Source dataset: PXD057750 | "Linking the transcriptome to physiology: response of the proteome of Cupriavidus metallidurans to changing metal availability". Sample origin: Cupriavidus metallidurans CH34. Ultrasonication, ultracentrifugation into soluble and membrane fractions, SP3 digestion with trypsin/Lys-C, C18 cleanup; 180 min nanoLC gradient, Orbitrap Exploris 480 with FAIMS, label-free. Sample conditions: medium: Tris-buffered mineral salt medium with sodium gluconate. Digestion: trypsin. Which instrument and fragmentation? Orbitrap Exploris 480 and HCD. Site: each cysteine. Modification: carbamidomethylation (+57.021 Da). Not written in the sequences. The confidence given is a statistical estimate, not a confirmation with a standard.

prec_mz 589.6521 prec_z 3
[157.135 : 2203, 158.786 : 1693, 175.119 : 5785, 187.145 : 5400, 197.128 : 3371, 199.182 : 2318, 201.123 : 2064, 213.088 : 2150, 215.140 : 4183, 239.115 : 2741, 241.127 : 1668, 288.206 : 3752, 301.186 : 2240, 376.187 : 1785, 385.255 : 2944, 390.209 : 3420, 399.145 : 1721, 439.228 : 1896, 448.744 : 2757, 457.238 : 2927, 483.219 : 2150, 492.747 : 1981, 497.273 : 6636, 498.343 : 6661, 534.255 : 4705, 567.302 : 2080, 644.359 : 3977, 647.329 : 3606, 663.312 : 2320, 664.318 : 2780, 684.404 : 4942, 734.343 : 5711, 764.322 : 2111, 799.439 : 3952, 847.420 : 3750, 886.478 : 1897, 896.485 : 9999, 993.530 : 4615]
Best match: VAVSQAAFPPDADIPLR
Estimated probability: 0.99
Modified residues: none; Formula: C80H127N21O24; Intensity explained: 40%; Backbone bonds with an ion: 8 of 16; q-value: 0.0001; Source protein: Transcriptional regulator, TetR family (ttk, Q1LS48); Position in protein: 163-179; Protein's organism: Cupriavidus metallidurans; Precursor neutral mass: 1765.934 Da; Order not shown by the fragments: V1-F8, A12-D13
Ion assignments:
[157.135 : 2203 (none), 158.786 : 1693 (none), 175.119 : 5785 (y1), 187.145 : 5400 (none), 197.128 : 3371 (none), 199.182 : 2318 (none), 201.123 : 2064 (none), 213.088 : 2150 (none), 215.140 : 4183 (none), 239.115 : 2741 (none), 241.127 : 1668 (none), 288.206 : 3752 (y2), 301.186 : 2240 (none), 376.187 : 1785 (none), 385.255 : 2944 (y3), 390.209 : 3420 (none), 399.145 : 1721 (none), 439.228 : 1896 (none), 448.744 : 2757 (y8²⁺), 457.238 : 2927 (none), 483.219 : 2150 (none), 492.747 : 1981 (none), 497.273 : 6636 (y9²⁺), 498.343 : 6661 (y4), 534.255 : 4705 (none), 567.302 : 2080 (none), 644.359 : 3977 (none), 647.329 : 3606 (none), 663.312 : 2320 (none), 664.318 : 2780 (none), 684.404 : 4942 (y6), 734.343 : 5711 (none), 764.322 : 2111 (none), 799.439 : 3952 (y7), 847.420 : 3750 (none), 886.478 : 1897 (none), 896.485 : 9999 (y8), 993.530 : 4615 (y9)]